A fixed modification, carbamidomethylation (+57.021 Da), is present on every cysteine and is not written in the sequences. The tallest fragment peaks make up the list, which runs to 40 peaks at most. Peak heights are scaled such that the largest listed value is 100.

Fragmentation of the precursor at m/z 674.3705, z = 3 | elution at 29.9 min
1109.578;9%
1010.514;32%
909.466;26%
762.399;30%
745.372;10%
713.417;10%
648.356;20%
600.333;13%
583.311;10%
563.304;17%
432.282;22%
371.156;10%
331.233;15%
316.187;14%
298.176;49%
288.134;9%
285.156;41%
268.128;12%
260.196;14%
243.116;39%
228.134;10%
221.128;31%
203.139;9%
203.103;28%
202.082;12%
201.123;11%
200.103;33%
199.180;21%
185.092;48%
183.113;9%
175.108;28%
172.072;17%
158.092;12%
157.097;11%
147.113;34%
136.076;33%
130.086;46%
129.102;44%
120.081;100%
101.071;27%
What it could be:
1. TTLINGIAQVTFNSETAIK - near certain
PTMs: none; Monoisotopic mass: 2020.0841 Da; Precursor mass error: +2.8 ppm; Matched intensity: 79%; Backbone bonds with an ion: 13 of 18; Source protein: Complement C5 (C5, A0A9L0RMF3); Location: 290-308; Species: Equus caballus; Observed mass: 2020.090 Da
Peak identities:
  101.071 Q immonium
  120.081 F immonium
  129.102 y1-H2O
  130.086 y1-NH3
  147.113 y1
  172.072 int NG
  175.108 a2
  183.113 int VT-H2O
  185.092 b2-H2O
  200.103 int AQ
  201.123 int VT
  202.082 int NS
  203.103 b2
  228.134 int IN
  260.196 y2
  285.156 int ING
  298.176 b3-H2O
  316.187 b3
  331.233 y3
  432.282 y4
  583.311 b6-NH3
  600.333 b6
  648.356 y6
  713.417 b7
  745.372 y7-NH3
  762.399 y7
  909.466 y8
  1010.514 y9
  1109.578 y10

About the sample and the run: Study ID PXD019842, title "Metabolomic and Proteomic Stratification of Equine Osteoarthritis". Organism: Equus caballus. Conditions of this sample: material: synovial fluid; extract: ProteoMiner depleted. Digestion: trypsin. The data come from Q Exactive.